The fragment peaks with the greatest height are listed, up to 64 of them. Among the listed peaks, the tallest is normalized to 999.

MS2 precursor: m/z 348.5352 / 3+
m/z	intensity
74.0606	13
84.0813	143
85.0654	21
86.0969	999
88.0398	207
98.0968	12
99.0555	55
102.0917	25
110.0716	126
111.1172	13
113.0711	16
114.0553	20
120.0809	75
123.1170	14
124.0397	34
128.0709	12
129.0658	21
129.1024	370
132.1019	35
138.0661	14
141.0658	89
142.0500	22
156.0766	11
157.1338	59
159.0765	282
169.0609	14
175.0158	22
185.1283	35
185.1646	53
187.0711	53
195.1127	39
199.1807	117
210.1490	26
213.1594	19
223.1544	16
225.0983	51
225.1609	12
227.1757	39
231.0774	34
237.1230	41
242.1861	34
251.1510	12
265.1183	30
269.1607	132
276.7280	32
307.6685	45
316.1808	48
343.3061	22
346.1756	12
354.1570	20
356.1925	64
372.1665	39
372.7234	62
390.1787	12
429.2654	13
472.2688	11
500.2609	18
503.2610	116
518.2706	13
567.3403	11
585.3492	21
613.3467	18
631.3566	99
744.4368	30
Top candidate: DALLKFSHI
Chance of being right: 99%
Modifications: none
Intensity explained: 71%
Bonds covered: 7 of 8
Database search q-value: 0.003
Organism: Homo sapiens
Residues whose order the peaks leave open: D1-A2
Peaks accounted for:
74.0606	13	none
84.0813	143	immonium K-17
85.0654	21	none
86.0969	999	immonium L/I
88.0398	207	a1
98.0968	12	none
99.0555	55	none
102.0917	25	none
110.0716	126	immonium H
111.1172	13	none
113.0711	16	none
114.0553	20	none
120.0809	75	immonium F
123.1170	14	none
124.0397	34	none
128.0709	12	none
129.0658	21	none
129.1024	370	none
132.1019	35	y1
138.0661	14	none
141.0658	89	none
142.0500	22	none
156.0766	11	none
157.1338	59	internal AL-28
159.0765	282	a2
169.0609	14	b2-18
175.0158	22	none
185.1283	35	internal AL
185.1646	53	none
187.0711	53	b2
195.1127	39	none
199.1807	117	internal LL-28
210.1490	26	none
213.1594	19	none
223.1544	16	none
225.0983	51	internal SH
225.1609	12	none
227.1757	39	internal LL
231.0774	34	none
237.1230	41	none
242.1861	34	internal LK
251.1510	12	y2-18
265.1183	30	none
269.1607	132	y2
276.7280	32	none
307.6685	45	y5-17(2+)
316.1808	48	y5(2+)
343.3061	22	none
346.1756	12	none
354.1570	20	internal FSH-18
356.1925	64	y3
372.1665	39	internal FSH
372.7234	62	y6(2+)
390.1787	12	none
429.2654	13	y7(2+)
472.2688	11	none
500.2609	18	internal KFSH
503.2610	116	y4
518.2706	13	none
567.3403	11	none
585.3492	21	none
613.3467	18	y5-18
631.3566	99	y5
744.4368	30	y6

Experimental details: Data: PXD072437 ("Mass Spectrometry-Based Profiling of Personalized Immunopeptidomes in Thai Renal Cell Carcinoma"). The sample under study is from Homo sapiens. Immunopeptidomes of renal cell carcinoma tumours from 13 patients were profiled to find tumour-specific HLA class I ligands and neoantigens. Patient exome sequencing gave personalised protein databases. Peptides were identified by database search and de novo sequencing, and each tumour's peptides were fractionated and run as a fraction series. Sample conditions: material: kidney tumour tissue; clinical group: renal cell carcinoma; extract: HLA class I immunopeptides (W6/32 immunoprecipitation); fraction: 5. No protease was used to prepare these peptides. Which instrument? Q Exactive HF.